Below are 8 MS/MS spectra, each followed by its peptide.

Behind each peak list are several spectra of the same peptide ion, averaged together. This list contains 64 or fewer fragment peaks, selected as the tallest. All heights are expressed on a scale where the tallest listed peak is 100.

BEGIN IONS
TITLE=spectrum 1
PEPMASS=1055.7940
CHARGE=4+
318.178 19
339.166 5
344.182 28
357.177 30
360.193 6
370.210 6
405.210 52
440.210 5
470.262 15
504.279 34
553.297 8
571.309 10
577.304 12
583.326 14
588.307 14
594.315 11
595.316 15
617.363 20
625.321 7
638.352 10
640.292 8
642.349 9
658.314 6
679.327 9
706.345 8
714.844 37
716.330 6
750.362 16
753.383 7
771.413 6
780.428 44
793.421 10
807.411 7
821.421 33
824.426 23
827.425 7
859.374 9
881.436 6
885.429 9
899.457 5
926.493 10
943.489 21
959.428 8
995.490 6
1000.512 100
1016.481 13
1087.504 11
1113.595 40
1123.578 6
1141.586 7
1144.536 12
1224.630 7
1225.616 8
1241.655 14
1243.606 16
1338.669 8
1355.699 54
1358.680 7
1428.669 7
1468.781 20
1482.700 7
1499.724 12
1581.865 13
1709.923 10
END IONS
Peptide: INELTAQDMAGVNAAILEQLNSDVQLINQLGYYIVSGGGK
Certainty: 99%
Elemental formula: C184H299N49O62S
Matched intensity: 67%
Explained peaks: y4 at 318.178, b3-18 at 339.166, int. ELT at 344.182, b3 at 357.177, int. NAAI at 370.210, y5 at 405.210, b4 at 470.262, y6 at 504.279, b5-18 at 553.297, b5 at 571.309, y7 at 617.363, b6-17 at 625.321, b6 at 642.349, b7-17 at 753.383, y8 at 780.428, b8 at 885.429, y9 at 943.489, y10 at 1000.512, b9 at 1016.481, b10 at 1087.504, y11 at 1113.595, b11 at 1144.536, y12-17 at 1224.630, y12-17 isotope at 1225.616, y12 at 1241.655, b12 at 1243.606, y13-17 at 1338.669, y13 at 1355.699, b14 at 1428.669, y14 at 1468.781, b15-17 at 1482.700, b15 at 1499.724, y15 at 1581.865, y16 at 1709.923

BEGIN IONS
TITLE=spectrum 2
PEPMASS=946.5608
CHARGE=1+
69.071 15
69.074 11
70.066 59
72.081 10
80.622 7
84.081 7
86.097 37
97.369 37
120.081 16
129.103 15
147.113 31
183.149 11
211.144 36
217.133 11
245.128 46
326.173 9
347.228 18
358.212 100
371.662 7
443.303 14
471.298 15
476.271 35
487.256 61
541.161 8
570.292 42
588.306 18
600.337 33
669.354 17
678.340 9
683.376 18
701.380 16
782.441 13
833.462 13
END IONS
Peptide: IPFIETVK
Certainty: 99%
Elemental formula: C46H75N9O12
Matched intensity: 78%
Explained peaks: immonium P at 70.066, immonium V at 72.081, immonium K-17 at 84.081, immonium L/I at 86.097, immonium F at 120.081, y1-18 at 129.103, y1 at 147.113, a2 at 183.149, b2 at 211.144, int. PF-28 at 217.133, int. PF at 245.128, y3 at 347.228, b3 at 358.212, a4 at 443.303, b4 at 471.298, y4 at 476.271, int. PFIE at 487.256, int. PFIET at 588.306, b5 at 600.337, b6-18 at 683.376, b6 at 701.380, b7-18 at 782.441

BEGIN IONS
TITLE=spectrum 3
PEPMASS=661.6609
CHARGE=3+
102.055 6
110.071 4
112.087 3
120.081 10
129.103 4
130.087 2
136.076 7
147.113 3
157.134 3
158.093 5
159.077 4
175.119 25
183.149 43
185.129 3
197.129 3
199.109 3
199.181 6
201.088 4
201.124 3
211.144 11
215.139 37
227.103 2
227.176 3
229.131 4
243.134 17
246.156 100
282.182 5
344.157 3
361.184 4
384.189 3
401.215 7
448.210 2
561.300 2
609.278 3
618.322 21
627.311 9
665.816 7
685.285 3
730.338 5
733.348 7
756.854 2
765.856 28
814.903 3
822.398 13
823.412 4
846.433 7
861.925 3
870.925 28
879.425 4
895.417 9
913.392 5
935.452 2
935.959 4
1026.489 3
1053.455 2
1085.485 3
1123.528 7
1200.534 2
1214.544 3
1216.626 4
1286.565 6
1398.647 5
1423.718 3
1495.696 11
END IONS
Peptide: IEPIAELFSDLDGSIDAR, carrying a sodium ion in place of a proton (+21.982 Da) at an undetermined site
Certainty: 99%
Explained peaks: immonium E at 102.055, immonium R-17 at 112.087, immonium F at 120.081, int. IA-28 at 157.134, y1-17 at 158.093, y1 at 175.119, int. PI-28 at 183.149, int. IA at 185.129, int. EP-28 at 199.109, int. AE at 201.088, int. SI at 201.124, int. PI at 211.144, a2 at 215.139, int. EP at 227.103, y2-17 at 229.131, b2 at 243.134, y2 at 246.156, int. PIA at 282.182, y3-17 at 344.157, y3 at 361.184, y5 at 561.300, y11(2+) at 609.278, y6 at 618.322, y12(2+) at 665.816, y13(2+) at 730.338, y7 at 733.348, y14-18(2+) at 756.854, y14(2+) at 765.856, y15(2+) at 822.398, y8 at 846.433, y16-18(2+) at 861.925, y16(2+) at 870.925, y17(2+) at 935.452, y17(2+) isotope at 935.959, y10-17 at 1053.455

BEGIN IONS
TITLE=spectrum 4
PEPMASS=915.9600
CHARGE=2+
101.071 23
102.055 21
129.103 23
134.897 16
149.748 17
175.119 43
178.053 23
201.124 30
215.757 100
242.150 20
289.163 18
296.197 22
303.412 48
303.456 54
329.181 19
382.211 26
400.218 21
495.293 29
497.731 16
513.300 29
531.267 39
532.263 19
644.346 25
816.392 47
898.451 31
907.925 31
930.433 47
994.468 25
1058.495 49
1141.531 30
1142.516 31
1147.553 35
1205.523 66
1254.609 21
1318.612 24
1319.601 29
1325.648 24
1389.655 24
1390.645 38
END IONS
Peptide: ISLQALM(+15.99)QNGDLNQNR
Certainty: 99%
Elemental formula: C74H127N25O27S
Matched intensity: 61%
Explained peaks: immonium Q at 101.071, y1 at 175.119, b2 at 201.124, y2 at 289.163, b3-18 at 296.197, int. SLQ at 329.181, int. SLQA at 400.218, b5-18 at 495.293, b5 at 513.300, y4 at 531.267, y4 isotope at 532.263, y5 at 644.346, y7 at 816.392, y8 at 930.433, y9 at 1058.495, y10-64 at 1141.531, y10-64 isotope at 1142.516, y10 at 1205.523, y11-64 at 1254.609, y11 at 1318.612, y11 isotope at 1319.601, y12-64 at 1325.648, y12 at 1389.655, y12 isotope at 1390.645

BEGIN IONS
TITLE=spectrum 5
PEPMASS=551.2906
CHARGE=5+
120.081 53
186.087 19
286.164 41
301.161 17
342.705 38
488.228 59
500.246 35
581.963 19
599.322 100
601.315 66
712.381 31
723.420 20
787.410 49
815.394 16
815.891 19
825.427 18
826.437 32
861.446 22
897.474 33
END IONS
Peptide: IDRDVINALIAGHFADPFSVLGM(+15.99)HK
Certainty: 90%
Elemental formula: C124H194N34O35S
Matched intensity: 83%
Explained peaks: immonium F at 120.081, int. NA at 186.087, y5(2+) at 301.161, y4 at 488.228, b4 at 500.246, b5 at 599.322, y5 at 601.315, b6 at 712.381, y7-64 at 723.420, y7 at 787.410, y15(2+) at 815.394, y15(2+) isotope at 815.891, b7 at 826.437, b16(2+) at 861.446, b8 at 897.474

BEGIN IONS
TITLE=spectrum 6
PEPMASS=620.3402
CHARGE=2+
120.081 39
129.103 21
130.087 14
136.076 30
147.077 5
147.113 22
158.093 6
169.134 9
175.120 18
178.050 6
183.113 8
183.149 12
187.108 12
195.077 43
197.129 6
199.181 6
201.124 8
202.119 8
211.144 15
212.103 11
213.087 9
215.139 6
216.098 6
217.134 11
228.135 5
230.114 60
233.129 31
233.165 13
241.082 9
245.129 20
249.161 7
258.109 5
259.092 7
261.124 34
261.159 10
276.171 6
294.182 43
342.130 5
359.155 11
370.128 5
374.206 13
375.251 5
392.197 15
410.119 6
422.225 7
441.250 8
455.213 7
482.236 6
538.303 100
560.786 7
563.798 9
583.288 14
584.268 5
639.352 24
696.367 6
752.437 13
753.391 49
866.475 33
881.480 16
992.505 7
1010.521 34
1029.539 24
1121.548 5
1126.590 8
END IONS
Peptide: IPYIGLTGSYR
Certainty: 99%
Elemental formula: C58H90N14O16
Matched intensity: 24%
Explained peaks: immonium Y at 136.076, y1-17 at 158.093, y1 at 175.120, a2 at 183.149, b2 at 211.144, b3 at 374.206, y4 at 482.236, y10(2+) at 563.798, y5 at 583.288, y6 at 696.367, y7 at 753.391, y8 at 866.475, y9 at 1029.539, y10 at 1126.590

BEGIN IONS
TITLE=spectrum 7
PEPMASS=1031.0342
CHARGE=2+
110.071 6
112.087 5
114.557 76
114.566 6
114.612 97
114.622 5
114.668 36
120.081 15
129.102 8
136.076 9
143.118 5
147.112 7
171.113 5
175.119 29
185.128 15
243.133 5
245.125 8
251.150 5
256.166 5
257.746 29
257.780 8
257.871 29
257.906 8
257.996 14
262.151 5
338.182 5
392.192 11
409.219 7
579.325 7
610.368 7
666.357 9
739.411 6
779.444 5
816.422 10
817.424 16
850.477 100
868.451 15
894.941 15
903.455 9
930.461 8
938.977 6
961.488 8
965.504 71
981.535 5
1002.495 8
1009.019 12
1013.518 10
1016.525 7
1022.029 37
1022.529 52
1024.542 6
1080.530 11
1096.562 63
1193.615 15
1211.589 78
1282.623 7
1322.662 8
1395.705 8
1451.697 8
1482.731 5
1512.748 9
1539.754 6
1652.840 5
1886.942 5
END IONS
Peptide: IAAPTREEIDDALSGLFSR
Certainty: 99%
Elemental formula: C89H145N25O31
Matched intensity: 61%
Explained peaks: immonium R-17 at 112.087, immonium F at 120.081, int. GL-28 at 143.118, int. GL at 171.113, y1 at 175.119, b2 at 185.128, int. EI at 243.133, y2-17 at 245.125, b3 at 256.166, y2 at 262.151, y3-17 at 392.192, y3 at 409.219, y5 at 579.325, b6 at 610.368, y6 at 666.357, b7 at 739.411, y7 at 779.444, y8 at 850.477, b8 at 868.451, y16-17(2+) at 894.941, y16(2+) at 903.455, y17-17(2+) at 930.461, y17(2+) at 938.977, y9 at 965.504, b9 at 981.535, parent-18(2+) at 1022.029, parent-17(2+) at 1022.529, y10 at 1080.530, b10 at 1096.562, y11 at 1193.615, b11 at 1211.589, b12 at 1282.623, y12 at 1322.662, b13 at 1395.705, y13 at 1451.697, b14 at 1482.731, b15 at 1539.754, b16 at 1652.840, b18 at 1886.942

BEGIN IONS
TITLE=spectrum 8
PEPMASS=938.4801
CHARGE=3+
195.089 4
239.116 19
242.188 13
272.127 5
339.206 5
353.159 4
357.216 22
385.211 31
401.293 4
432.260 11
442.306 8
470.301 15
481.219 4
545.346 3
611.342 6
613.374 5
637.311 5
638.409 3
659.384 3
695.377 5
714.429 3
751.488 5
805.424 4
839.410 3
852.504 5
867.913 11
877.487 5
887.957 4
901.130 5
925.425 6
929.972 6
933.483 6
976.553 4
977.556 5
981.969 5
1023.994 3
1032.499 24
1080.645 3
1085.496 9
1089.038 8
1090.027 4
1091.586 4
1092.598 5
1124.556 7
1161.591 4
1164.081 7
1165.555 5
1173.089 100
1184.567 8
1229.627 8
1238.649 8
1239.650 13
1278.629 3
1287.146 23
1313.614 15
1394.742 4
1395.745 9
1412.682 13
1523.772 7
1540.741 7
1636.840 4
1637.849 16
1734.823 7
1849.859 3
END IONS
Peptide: IFTEYRKTHN(+0.98)QGVFDVYTPDILR
Certainty: 90%
Elemental formula: C129H193N33O38
Matched intensity: 13%
Explained peaks: y3 at 401.293, y5 at 613.374, b10-18(2+) at 637.311, y6 at 714.429, y7 at 877.487, y15(2+) at 887.957, y16-17(2+) at 929.972, y8 at 976.553, y8 isotope at 977.556, y9 at 1091.586, y9 isotope at 1092.598, y10 at 1238.649, y12 at 1394.742, y14 at 1637.849

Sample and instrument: The origin of the sample is Escherichia coli. Precursors were fragmented using HCD.